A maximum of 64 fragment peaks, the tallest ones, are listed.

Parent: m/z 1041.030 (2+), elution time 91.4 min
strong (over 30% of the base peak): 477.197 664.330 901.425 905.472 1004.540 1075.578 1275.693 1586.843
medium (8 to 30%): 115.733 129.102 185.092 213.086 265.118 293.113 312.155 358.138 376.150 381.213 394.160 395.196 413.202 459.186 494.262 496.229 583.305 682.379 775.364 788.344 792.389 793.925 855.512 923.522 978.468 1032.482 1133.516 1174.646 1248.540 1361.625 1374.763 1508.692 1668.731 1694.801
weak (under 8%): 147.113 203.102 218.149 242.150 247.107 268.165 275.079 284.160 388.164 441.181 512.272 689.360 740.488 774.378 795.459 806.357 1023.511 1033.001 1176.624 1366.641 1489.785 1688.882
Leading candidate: EYTTPDVTVAVLQPADYAK
Confidence: 99%
Mods: none
Chemical formula: C94H145N21O32
Cleavages seen: 15 of 18
Fragment annotation: y1-18 = 129.102, y1 = 147.113, int. PD-28 = 185.092, int. TT = 203.102, int. PD = 213.086, y2 = 218.149, int. LQ = 242.150, a2 = 265.118, b2 = 293.113, int. PDV = 312.155, b3-18 = 376.150, y3 = 381.213, b3 = 394.160, int. TPDV = 413.202, b4-18 = 477.197, y9-17^2 = 494.262, int. PDVTV = 512.272, int. PDVTVA = 583.305, y6 = 664.330, y7-18 = 774.378, y7-17 = 775.364, b7-18 = 788.344, y7 = 792.389, y15^2 = 793.925, b7 = 806.357, y8 = 905.472, y9 = 1004.540, y10 = 1075.578, y11 = 1174.646, y12 = 1275.693, y13 = 1374.763, y14 = 1489.785, y15 = 1586.843

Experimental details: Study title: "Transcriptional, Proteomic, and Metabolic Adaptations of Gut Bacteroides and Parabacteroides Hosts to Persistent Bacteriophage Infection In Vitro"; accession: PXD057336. The sample was digested using trypsin. Acquisition details: instrument Orbitrap Exploris 480, fragmentation HCD.